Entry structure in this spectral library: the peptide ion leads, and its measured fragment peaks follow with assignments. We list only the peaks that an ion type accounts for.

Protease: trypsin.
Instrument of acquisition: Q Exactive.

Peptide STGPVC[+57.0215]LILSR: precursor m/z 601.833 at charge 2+
- 127.086;27 = internal-GP-28
- 155.081;38 = internal-GP
- 161.092;8 = a2
- 169.133;28 = internal-PV-28
- 171.076;18 = b2-18
- 175.120;31 = y1
- 189.087;5 = b2
- 197.129;5 = internal-PV
- 254.149;6 = internal-GPV
- 262.150;8 = y2
- 375.235;10 = y3
- 470.246;6 = internal-PVC[+57.0215]L
- 488.319;26 = y4
- 761.435;100 = y6
- 860.501;34 = y7
- 957.559;9 = y8
- 1014.570;35 = y9
How sure: 0.99

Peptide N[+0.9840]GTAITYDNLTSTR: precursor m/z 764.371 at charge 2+
- 136.076;11 = immonium Y
- 145.061;7 = a2
- 145.097;5 = internal-TA-28
- 155.082;4 = internal-TA-18
- 157.134;8 = internal-AI-28
- 173.056;4 = b2
- 173.093;8 = internal-TA
- 175.119;16 = y1
- 185.129;6 = internal-AI
- 230.077;6 = internal-DN
- 256.093;47 = b3-18
- 274.104;17 = b3
- 317.146;7 = a4
- 327.131;37 = b4-18
- 345.142;11 = b4
- 363.199;5 = y3
- 464.247;7 = y4
- 691.378;30 = y6
- 806.401;22 = y7
- 969.470;39 = y8
- 1052.498;4 = y9-18
- 1070.514;100 = y9
- 1183.599;24 = y10
- 1254.637;4 = y11
How sure: 0.98